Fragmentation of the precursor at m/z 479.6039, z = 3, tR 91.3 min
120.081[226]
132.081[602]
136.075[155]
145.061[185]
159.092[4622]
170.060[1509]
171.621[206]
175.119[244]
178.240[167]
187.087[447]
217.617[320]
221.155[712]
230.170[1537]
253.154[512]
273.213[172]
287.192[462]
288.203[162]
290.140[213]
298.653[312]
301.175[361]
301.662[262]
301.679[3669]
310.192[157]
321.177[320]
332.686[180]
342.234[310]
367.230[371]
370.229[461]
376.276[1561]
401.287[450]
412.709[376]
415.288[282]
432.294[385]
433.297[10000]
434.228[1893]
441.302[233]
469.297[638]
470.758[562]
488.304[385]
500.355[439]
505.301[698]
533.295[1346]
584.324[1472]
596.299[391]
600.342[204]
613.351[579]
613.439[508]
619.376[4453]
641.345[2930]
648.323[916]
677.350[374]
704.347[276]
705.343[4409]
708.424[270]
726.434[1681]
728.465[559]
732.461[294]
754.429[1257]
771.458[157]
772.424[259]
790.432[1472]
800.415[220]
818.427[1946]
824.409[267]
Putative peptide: (+229.16)-GM(+15.99)VN(+0.98)GLWGK(+229.16), probability 99%
Mods: a TMT 6/10/11-plex tag on the N-terminus, oxidation on M2, deamidation on N4 and a TMT 6/10/11-plex tag on K9 | Chemical formula: C59[13C]8H107N13[15N]2O17S | Error: -0.0 ppm | Intensity explained: 75% | Backbone bonds with an ion: 8 of 8 | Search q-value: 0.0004 | Protein: Globin A1 (GLNA1, M3WVZ4) | Position in protein: 10-18 | Organism: Felis catus | Precursor neutral mass: 1435.790 Da
Peak annotations:
120.081[226] "?"
132.081[602] "?"
136.075[155] "?"
145.061[185] "?"
159.092[4622] "imm. W"
170.060[1509] "?"
171.621[206] "?"
175.119[244] "?"
178.240[167] "?"
187.087[447] "?"
217.617[320] "?"
221.155[712] "?"
230.170[1537] "intact tag"
253.154[512] "?"
273.213[172] "?"
287.192[462] "b1"
288.203[162] "?"
290.140[213] "?"
298.653[312] "?"
301.175[361] "?"
301.662[262] "?"
301.679[3669] "y3-NH3^2"
310.192[157] "y3^2"
321.177[320] "?"
332.686[180] "?"
342.234[310] "?"
367.230[371] "?"
370.229[461] "b2-CH4SO"
376.276[1561] "y1"
401.287[450] "?"
412.709[376] "?"
415.288[282] "y2-H2O"
432.294[385] "?"
433.297[10000] "y2"
434.228[1893] "b2"
441.302[233] "?"
469.297[638] "b3-CH4SO"
470.758[562] "?"
488.304[385] "?"
500.355[439] "?"
505.301[698] "a3"
533.295[1346] "b3"
584.324[1472] "b4-CH4SO"
596.299[391] "?"
600.342[204] "?"
613.351[579] "?"
613.439[508] "?"
619.376[4453] "y3"
641.345[2930] "b5-CH4SO"
648.323[916] "b4"
677.350[374] "a5"
704.347[276] "?"
705.343[4409] "b5"
708.424[270] "?"
726.434[1681] "?"
728.465[559] "?"
732.461[294] "y4"
754.429[1257] "b6-CH4SO"
771.458[157] "?"
772.424[259] "?"
790.432[1472] "a6"
800.415[220] "b6-H2O"
818.427[1946] "b6"
824.409[267] "?"

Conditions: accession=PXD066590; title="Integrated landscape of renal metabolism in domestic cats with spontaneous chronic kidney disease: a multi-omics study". organism=Felis catus. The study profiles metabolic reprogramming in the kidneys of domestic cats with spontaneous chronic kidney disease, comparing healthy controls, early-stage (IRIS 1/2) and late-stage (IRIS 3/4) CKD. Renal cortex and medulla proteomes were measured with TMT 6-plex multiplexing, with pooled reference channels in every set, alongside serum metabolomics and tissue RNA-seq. Sample details: material: kidney medulla. Protease for the digest: trypsin. MS instrument: Orbitrap Fusion Lumos.